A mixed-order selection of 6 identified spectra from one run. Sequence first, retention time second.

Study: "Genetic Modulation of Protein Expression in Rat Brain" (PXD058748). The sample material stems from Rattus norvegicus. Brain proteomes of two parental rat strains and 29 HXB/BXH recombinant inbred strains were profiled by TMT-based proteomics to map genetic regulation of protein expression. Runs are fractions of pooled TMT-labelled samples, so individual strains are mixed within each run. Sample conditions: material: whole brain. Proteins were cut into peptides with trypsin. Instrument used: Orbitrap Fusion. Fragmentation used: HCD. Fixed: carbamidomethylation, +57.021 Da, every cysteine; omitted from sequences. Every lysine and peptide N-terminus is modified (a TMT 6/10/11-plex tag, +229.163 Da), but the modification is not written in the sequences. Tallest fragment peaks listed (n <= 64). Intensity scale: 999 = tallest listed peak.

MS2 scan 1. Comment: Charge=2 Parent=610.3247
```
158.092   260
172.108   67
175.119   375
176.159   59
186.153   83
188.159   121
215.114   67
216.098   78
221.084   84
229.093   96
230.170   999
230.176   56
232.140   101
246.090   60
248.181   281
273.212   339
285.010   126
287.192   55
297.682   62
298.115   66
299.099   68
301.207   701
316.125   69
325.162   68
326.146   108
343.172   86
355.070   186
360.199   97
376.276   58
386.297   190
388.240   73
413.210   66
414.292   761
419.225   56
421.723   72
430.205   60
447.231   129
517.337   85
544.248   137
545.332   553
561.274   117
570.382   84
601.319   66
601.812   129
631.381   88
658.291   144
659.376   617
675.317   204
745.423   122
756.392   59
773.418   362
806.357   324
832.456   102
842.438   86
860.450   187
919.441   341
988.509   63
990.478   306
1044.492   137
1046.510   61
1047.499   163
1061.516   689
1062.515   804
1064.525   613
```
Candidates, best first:
#1 ALMNNSQGR | secure
Peak labels:
ion	m/z
y1-NH3	158.092
y1	175.119
y2-NH3	215.114
internal SQ	216.098
internal NN	229.093
cleaved tag	230.170
y2	232.140
internal MN	246.090
a1	273.212
internal NNS-H2O	298.115
b1	301.207
internal NNS	316.125
y3-NH3	343.172
y3	360.199
a2	386.297
b2	414.292
y4-NH3	430.205
y4	447.231
a3	517.337
y5-NH3	544.248
b3	545.332
y5	561.274
parent-H2O++	601.319
parent-NH3++	601.812
a4	631.381
y6-NH3	658.291
b4	659.376
y6	675.317
a5	745.423
b5-NH3	756.392
b5	773.418
y7	806.357
a6	832.456
b6-H2O	842.438
b6	860.450
y8	919.441
b7	988.509
Elution time: 14.1 minutes

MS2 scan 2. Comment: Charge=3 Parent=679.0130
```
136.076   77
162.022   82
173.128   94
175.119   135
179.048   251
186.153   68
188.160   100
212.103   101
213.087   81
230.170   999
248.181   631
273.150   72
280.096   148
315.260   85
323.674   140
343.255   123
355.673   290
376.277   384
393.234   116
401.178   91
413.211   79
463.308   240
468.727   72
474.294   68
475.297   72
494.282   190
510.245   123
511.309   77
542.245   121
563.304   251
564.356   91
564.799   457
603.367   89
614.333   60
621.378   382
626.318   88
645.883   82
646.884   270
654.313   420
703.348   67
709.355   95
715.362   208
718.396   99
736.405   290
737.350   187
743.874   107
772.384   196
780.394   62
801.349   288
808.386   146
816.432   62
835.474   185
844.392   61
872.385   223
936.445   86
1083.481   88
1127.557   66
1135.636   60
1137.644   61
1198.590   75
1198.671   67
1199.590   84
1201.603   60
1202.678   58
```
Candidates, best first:
#1 YTCM[Oxidation]AQTVVDGTSK | secure
Peak labels:
ion	m/z
Y immonium	136.076
cleaved tag	230.170
y1	376.277
b1	393.234
y2	463.308
b2	494.282
y3	564.356
y4-H2O	603.367
y4	621.378
a3	626.318
b3	654.313
y5-H2O	718.396
y5	736.405
b4-CH4SO	737.350
b4	801.349
b5-CH4SO	808.386
y6	835.474
a5	844.392
b5	872.385
b6-CH4SO	936.445
b7-H2O	1083.481
Elution time: 27.6 minutes

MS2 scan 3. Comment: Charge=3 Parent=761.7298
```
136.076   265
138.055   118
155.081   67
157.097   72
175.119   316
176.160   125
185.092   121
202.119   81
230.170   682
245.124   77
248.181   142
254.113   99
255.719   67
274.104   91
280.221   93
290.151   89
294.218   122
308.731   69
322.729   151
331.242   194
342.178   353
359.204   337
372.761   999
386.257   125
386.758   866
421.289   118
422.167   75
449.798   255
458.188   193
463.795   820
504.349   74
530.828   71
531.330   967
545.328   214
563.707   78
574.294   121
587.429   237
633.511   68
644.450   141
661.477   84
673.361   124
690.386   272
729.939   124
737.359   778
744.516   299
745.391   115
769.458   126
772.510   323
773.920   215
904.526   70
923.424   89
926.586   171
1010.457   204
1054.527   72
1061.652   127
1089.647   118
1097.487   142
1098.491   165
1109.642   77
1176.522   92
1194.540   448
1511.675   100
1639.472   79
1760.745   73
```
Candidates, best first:
#1 KGQPGYPSSADYSQPSR | secure
Peak labels:
ion	m/z
Y immonium	136.076
internal PG	155.081
internal PS-CO	157.097
y1	175.119
internal PS	185.092
cleaved tag	230.170
y2-NH3	245.124
internal SAD	274.104
b1++	294.218
b2++	322.729
y3-NH3	342.178
y3	359.204
b3++	386.758
internal PSSAD	458.188
b5++	463.795
b6++	545.328
y5	574.294
b1	587.429
b2	644.450
y6	737.359
a3	744.516
b3	772.510
b11++	773.920
y8	923.424
b5	926.586
y9	1010.457
a6	1061.652
b6	1089.647
y10	1097.487
y10 isotope	1098.491
y11-H2O	1176.522
y11	1194.540
y14	1511.675
Elution time: 18.7 minutes

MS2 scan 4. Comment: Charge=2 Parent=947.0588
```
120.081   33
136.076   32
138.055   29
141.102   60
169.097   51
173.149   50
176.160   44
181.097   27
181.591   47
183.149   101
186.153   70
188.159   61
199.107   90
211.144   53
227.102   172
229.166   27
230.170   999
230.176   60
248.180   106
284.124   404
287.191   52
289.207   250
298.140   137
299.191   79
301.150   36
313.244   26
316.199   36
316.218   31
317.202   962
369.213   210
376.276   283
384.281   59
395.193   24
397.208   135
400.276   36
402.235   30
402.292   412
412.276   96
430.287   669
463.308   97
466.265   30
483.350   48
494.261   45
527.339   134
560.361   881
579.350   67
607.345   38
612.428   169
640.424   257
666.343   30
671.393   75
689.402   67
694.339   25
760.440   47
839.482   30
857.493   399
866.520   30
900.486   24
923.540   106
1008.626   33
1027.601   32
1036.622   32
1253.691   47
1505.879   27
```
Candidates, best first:
#1 SLPLPEGLPAEPSK | secure
Peak labels:
ion	m/z
internal PA-CO	141.102
internal PA	169.097
internal LP-CO	183.149
internal PE-CO	199.107
internal LP	211.144
internal PE	227.102
cleaved tag	230.170
internal PEG	284.124
a1	289.207
internal PAE	298.140
b1	317.202
y1	376.276
internal PAEP	395.193
internal LPEG	397.208
a2	402.292
b2-H2O	412.276
b2	430.287
y2	463.308
internal PLPEG	494.261
b3	527.339
y3	560.361
internal PLPEGL	607.345
a4	612.428
b4	640.424
y4-H2O	671.393
y4	689.402
y5	760.440
y6-H2O	839.482
y6	857.493
b6	866.520
b7	923.540
a8	1008.626
y8	1027.601
b8	1036.622
y10	1253.691
Elution time: 43.5 minutes

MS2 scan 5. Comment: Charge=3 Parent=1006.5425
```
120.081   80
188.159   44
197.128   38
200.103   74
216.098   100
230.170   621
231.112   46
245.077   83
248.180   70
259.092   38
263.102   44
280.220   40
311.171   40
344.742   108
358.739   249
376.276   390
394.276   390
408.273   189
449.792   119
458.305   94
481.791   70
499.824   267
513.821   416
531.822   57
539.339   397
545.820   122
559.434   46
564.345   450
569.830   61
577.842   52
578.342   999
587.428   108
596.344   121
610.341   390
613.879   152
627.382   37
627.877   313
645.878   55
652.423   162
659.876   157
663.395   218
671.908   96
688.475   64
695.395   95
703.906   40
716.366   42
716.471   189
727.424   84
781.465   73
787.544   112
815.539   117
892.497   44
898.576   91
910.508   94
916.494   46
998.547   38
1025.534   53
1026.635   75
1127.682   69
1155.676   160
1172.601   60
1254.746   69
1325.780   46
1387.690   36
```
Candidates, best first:
#1 KEVM[Oxidation]QEVAQLSQFDEELYK | secure
Peak labels:
ion	m/z
F immonium	120.081
cleaved tag	230.170
b2++	358.739
y1	376.276
b3++	408.273
b4++	481.791
y2	539.339
b5++	545.820
a1	559.434
b1	587.428
b6++	610.341
y3	652.423
b7++	659.876
a2	688.475
b8++	695.395
b2	716.471
y4	781.465
a3	787.544
b3	815.539
y5-H2O	892.497
b4-CH4SO	898.576
y5	910.508
y6	1025.534
b5-CH4SO	1026.635
b6-CH4SO	1155.676
y7	1172.601
b7-CH4SO	1254.746
b8-CH4SO	1325.780
y9	1387.690
Elution time: 53.9 minutes

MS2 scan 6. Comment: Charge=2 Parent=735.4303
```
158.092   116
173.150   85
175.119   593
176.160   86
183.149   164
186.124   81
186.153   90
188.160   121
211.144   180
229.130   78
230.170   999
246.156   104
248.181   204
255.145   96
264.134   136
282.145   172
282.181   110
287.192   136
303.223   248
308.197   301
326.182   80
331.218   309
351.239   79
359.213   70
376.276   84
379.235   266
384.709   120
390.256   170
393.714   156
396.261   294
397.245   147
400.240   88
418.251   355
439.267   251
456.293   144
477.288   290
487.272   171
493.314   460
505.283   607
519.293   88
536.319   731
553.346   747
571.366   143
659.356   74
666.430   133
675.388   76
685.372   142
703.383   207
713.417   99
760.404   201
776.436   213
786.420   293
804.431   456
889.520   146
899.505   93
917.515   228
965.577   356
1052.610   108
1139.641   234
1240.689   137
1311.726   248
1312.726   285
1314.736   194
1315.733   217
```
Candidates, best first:
#1 TSSPTTLPPLAR | secure
Peak labels:
ion	m/z
y1-NH3	158.092
y1	175.119
internal LP-CO	183.149
internal LP	211.144
y2-NH3	229.130
cleaved tag	230.170
y2	246.156
internal PLA	282.181
a1	303.223
internal LPP	308.197
b1	331.218
internal PPLA	379.235
a2	390.256
b2-H2O	400.240
b2	418.251
y4-NH3	439.267
y4	456.293
a3	477.288
b3-H2O	487.272
b3	505.283
y5-NH3	536.319
y5	553.346
y6	666.430
a5	675.388
b5-H2O	685.372
b5	703.383
a6	776.436
b6-H2O	786.420
b6	804.431
a7	889.520
b7-H2O	899.505
b7	917.515
y9	965.577
y10	1052.610
y11	1139.641
Elution time: 28.0 minutes